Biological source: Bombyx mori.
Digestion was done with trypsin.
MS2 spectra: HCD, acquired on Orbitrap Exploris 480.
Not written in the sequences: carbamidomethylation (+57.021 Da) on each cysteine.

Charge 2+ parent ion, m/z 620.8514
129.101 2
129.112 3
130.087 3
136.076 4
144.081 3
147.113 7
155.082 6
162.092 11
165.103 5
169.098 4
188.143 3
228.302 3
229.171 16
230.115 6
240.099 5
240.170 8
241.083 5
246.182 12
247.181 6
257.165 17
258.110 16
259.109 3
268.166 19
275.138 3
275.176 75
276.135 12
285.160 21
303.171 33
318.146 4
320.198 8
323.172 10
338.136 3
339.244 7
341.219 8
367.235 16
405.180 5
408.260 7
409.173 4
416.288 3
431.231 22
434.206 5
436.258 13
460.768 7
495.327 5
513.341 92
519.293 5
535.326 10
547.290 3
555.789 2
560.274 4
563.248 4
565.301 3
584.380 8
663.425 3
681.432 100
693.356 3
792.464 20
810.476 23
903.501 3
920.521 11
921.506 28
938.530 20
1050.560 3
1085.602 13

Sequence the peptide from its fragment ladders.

The uncharged mass of the precursor at m/z 620.8514 (2+) is 1239.688 Da.

Here is the y series, read from the C-terminus and starting from water plus a proton (19.018):
y1 147.113: +128.095 = K
y2 246.182: +99.069 = V
y4 416.288: +170.106 = a gap, perhaps A + V, or G + L/I
y5 513.341: +97.053 = P
y6 584.380: +71.039 = A
y7 681.432: +97.052 = P
y8 810.476: +129.044 = E
y9 938.530: +128.054 = Q
y10 1085.602: +147.072 = F
From: last y ion; to: whole peptide (MH+); difference: 155.09 = L/I with the terminal +42.01

b series (read from the N-terminus; start 1.007, a proton):
b 303.171: +302.164 = an open gap
b 431.231: +128.060 = Q
b 560.274: +129.043 = E

That gives [Acetyl]-LFQEPAP<170.106>VK; these steps do not settle the rest. I and L are not distinguished.

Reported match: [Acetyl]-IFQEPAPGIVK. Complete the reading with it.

Gap 170.106 -> GI (170.106)
Its calculated mass is 1239.686 Da, and the precursor gives 1239.688.

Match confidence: good, 85%
Fragment annotation:
y7: 681.43
y5: 513.34
a2: 275.18
b2: 303.17
y9-NH3: 921.51
y8: 810.48
b3: 431.23
b2-H2O: 285.16
y9: 938.53
y8-H2O: 792.46
int(PGI): 268.17
int(QE): 258.11
int(PGIV): 367.24
y10: 1085.60
int(PAPGI): 436.26
y2: 246.18
int(FQ): 276.14
y9-H2O: 920.52
int(PAPG): 323.17
int(PAPGIV): 535.33
y7^2+: 341.22
y6: 584.38
y9-H2O^2+: 460.77
y1: 147.11
int(QE-CO): 230.12
int(PG): 155.08
int(FQE): 405.18
int(QE-H2O): 240.10
b4: 560.27
int(PA): 169.10
y1-NH3: 130.09
y4: 416.29
y1-H2O: 129.10